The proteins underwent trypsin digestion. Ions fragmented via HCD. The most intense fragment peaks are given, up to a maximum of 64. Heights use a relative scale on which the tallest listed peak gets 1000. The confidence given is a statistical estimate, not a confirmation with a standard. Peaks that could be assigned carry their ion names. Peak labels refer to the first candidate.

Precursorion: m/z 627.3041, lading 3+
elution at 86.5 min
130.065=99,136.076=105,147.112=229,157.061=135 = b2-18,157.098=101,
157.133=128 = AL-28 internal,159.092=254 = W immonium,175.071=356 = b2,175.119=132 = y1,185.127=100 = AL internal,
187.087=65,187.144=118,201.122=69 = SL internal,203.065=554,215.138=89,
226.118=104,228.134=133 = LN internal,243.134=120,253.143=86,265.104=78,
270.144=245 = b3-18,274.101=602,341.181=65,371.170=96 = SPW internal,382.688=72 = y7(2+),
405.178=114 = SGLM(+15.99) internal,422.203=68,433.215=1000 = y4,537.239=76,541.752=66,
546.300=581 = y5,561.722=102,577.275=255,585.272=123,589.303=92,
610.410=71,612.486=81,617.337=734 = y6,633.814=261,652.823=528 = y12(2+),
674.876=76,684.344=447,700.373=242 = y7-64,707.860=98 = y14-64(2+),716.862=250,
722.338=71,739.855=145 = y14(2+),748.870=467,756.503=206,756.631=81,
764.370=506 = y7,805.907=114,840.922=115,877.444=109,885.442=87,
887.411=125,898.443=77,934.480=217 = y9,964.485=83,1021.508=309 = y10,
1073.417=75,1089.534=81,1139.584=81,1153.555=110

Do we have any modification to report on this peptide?
Yes, it has oxidation on M12.

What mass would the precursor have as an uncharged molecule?
The expression (m/z − 1.00728) × 3 evaluates to 1878.890 Da.

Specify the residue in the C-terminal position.
Arginine (R).

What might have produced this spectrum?
SSLNSSPWSGLM(+15.99)ALGNSR [confident, 99%]

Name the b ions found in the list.
b2.

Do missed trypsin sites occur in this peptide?
Missed sites: 0.

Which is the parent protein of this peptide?
Dolichyl-diphosphooligosaccharide--protein glycosyltransferase subunit STT3B (STT3B, Q8TCJ2), residues 13 to 30.